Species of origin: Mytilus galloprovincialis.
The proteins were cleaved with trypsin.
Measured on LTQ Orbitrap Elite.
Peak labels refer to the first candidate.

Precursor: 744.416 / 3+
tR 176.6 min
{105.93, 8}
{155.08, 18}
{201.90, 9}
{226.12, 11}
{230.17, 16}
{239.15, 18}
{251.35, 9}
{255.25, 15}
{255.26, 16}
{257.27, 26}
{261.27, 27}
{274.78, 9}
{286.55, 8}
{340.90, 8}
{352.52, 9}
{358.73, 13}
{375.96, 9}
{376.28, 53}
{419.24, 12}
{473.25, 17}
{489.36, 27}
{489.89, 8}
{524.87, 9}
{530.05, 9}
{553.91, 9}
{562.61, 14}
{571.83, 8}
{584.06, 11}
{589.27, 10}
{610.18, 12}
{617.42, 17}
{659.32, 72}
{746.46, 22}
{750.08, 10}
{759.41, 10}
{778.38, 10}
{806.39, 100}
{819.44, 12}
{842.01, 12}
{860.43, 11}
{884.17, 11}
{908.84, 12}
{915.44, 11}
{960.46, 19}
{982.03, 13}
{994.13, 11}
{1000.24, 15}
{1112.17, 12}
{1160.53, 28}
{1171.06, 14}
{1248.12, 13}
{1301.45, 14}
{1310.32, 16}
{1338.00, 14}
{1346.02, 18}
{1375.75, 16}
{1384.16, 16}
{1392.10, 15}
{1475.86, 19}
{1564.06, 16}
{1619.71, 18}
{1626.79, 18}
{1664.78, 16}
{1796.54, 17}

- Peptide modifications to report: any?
  Yes. To report: a TMT 6/10/11-plex tag on the N-terminus and a TMT 6/10/11-plex tag on K16.

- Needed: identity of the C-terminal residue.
  Lysine, symbol K.

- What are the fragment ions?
  376.28 -> y1 +K[TMT6plex], 489.36 -> y2 +I, 617.42 -> y3 +Q, 746.46 -> y4 +E, 473.25 -> b2 +[TMT6plex]-QD, 659.32 -> b4 +AD, 806.39 -> b5 +F, 960.46 -> b7 +PG, 1160.53 -> b9 +AE, 226.12 -> internal-PGA, 230.17 -> tag ion

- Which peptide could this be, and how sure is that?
  [TMT6plex]-QDADFPGAEVILEQIK[TMT6plex] (99%)